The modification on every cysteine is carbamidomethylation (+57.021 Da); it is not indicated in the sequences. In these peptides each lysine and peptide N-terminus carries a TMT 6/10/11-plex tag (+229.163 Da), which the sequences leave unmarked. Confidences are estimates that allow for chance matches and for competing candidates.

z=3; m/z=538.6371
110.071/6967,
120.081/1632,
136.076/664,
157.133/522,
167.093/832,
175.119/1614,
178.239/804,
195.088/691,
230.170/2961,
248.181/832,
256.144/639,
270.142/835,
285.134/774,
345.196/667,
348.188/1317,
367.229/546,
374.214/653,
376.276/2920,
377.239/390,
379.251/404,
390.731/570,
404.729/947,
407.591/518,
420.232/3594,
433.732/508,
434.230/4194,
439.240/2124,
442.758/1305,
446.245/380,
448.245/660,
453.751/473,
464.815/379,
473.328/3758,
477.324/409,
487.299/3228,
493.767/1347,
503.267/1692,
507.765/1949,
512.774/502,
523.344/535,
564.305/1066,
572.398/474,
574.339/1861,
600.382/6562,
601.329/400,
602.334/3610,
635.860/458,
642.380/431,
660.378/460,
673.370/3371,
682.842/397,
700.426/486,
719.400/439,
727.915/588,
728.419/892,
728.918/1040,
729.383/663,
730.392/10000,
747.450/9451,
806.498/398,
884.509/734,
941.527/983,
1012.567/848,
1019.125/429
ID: DTGVAGHFLLQAR
P(correct): 99%
Could also be: none
Formula: C69[13C]4H117N20[15N]O20
Precursor error: +0.4 ppm
Intensity explained: 67%
Backbone bonds with an ion: 11 of 12
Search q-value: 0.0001
Source protein: Complement C8 gamma chain (C8G, A0ABI8AH58)
Location: 170-182
Protein's organism: Felis catus
Measured neutral mass: 1612.889 Da
Residues whose order the peaks leave open: Q11-A12
Annotation: 110.071: immonium H, 120.081: immonium F, 167.093: internal GH-28, 175.119: y1, 195.088: internal GH, 230.170: tag ion, 285.134: internal HF, 345.196: b1, 374.214: y3, 434.230: b7^2, 442.758: y7^2, 446.245: b2, 487.299: y4, 503.267: b3, 507.765: b8^2, 564.305: b9^2, 574.339: a4, 600.382: y5, 602.334: b4, 673.370: b5, 730.392: b6, 747.450: y6, 884.509: y7, 941.527: y8, 1012.567: y9

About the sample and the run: The analysed material came from Felis catus. Recorded for this sample: material: kidney medulla. The enzyme used for digestion was trypsin. Recorded on Orbitrap Fusion Lumos.